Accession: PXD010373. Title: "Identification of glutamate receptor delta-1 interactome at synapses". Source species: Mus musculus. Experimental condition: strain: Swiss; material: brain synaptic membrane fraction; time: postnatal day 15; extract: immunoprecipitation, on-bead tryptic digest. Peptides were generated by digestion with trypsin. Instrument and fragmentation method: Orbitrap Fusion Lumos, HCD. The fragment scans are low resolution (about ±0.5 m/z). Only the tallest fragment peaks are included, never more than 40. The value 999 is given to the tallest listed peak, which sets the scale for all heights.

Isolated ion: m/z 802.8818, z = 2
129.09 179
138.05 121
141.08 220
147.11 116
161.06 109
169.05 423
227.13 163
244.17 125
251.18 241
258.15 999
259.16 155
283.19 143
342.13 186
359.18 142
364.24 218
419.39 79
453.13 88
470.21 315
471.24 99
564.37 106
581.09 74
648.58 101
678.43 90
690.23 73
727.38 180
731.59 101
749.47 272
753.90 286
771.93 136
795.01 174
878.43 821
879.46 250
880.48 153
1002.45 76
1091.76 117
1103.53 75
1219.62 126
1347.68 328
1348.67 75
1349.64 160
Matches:
1. LHLAENAEPEDQPAA (secure)
Mods: none | Calculated mass: 1603.7478 Da | Share of listed intensity explained: 48% | Bonds covered: 9 of 14 | Protein match: Coiled-coil domain-containing protein 28B (Ccdc28b, Q8CEG5) | Location: 186-200 | Neutral mass: 1603.749 Da
Assigned peaks:
y2: 161.06
b2: 251.18
y3: 258.15
b3: 364.24
b5: 564.37
b6: 678.43
y7: 727.38
b7: 749.47
b8: 878.43
b8 isotope: 879.46
b11: 1219.62
b12: 1347.68
b12 isotope: 1348.67